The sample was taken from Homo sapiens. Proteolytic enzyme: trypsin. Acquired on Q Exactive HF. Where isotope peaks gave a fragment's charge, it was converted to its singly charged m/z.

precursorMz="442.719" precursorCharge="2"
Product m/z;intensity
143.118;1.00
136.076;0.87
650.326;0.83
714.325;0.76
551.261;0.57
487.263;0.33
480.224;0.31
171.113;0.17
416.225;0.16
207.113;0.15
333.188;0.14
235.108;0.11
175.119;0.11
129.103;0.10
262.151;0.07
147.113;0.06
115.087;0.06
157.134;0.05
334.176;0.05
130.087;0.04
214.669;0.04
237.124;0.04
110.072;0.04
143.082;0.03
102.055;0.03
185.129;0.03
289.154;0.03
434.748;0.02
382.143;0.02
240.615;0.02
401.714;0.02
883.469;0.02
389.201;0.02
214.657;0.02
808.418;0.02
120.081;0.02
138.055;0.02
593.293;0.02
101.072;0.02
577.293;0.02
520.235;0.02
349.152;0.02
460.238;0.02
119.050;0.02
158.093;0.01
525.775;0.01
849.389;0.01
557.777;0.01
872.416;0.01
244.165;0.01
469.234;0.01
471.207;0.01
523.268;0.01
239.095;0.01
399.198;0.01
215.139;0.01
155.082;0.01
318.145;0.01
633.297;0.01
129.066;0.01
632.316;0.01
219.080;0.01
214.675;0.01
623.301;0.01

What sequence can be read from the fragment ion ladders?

Precursor (2+) at m/z 442.719: neutral mass 883.423 Da.

Start at 19.018 (water plus a proton) and follow the y series from the C-terminus:
y1 175.119: +156.101 = R
y2 262.151: +87.032 = S
y3 333.188: +71.037 = A
y4 480.224: +147.036 = M(+15.99)
y5 551.261: +71.037 = A
y6 714.325: +163.064 = Y
Step from the last y ion to MH+: 170.11 = a gap (could be A + V, or G + L/I, in either order)

b series from the N-terminal end, starting value H+ (1.007):
b2 171.113: +170.106 = a gap (could be A + V, or G + L/I, in either order)
b3 334.176: +163.063 = Y

These steps get as far as [170.106 Da]YAM(+15.99)ASR, leaving the gaps open.

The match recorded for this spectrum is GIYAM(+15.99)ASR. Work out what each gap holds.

- GI: calculated 170.106, observed 170.106
Calculated mass 883.422 Da; observed 883.423 Da.

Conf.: 99%
Fragment assignments: {"136.076": "imm. Y", "143.118": "a2", "158.093": "y1-NH3", "171.113": "b2", "175.119": "y1", "207.113": "int(YA-CO)", "219.080": "int(AM(+15.99))", "235.108": "int(YA)", "240.615": "y4^2", "262.151": "y2", "333.188": "y3", "334.176": "b3", "349.152": "y6-NH3^2", "382.143": "int(YAM(+15.99))", "416.225": "y4-CH4SO", "480.224": "y4", "487.263": "y5-CH4SO", "551.261": "y5", "650.326": "y6-CH4SO", "714.325": "y6"}